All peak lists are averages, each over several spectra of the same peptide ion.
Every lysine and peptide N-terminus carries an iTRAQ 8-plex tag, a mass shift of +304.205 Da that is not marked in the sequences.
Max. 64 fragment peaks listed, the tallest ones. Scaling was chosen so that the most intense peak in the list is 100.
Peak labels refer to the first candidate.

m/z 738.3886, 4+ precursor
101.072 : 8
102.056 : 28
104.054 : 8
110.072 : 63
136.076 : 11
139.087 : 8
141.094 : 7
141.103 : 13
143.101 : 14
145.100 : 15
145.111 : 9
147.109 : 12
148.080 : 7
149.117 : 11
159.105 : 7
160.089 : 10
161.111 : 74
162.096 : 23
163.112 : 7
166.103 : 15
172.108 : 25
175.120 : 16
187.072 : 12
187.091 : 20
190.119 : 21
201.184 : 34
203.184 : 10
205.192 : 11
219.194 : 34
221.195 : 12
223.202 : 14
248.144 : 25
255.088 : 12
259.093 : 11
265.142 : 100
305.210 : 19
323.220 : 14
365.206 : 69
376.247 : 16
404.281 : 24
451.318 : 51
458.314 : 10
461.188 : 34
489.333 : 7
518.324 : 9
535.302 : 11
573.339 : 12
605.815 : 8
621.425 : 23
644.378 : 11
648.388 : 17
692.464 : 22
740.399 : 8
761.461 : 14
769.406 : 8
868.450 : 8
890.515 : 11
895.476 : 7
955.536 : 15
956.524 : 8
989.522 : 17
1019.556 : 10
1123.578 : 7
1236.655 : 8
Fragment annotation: y1 (175.120), y4 (458.314), y5 (573.339), y6 (644.378), y8 (895.476), y10 (1123.578), y11 (1236.655), b1 (404.281), b2 (518.324), b6 (989.522), b15-H2O++ (1019.556), immonium E (102.056), immonium H (110.072), immonium Y (136.076), cleaved tag (305.210)
Suggested sequence: VNENLDINPTHYLDINHADIVAR
Estimated confidence: 90%
Modifications: only the fixed ones | Theoretical neutral mass: 2949.5251 Da | Protein match: Nucleoid-associated protein YejK (yejK, P33920) | Residues: 129-151

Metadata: The sample was taken from Escherichia coli. The method of fragmentation was HCD.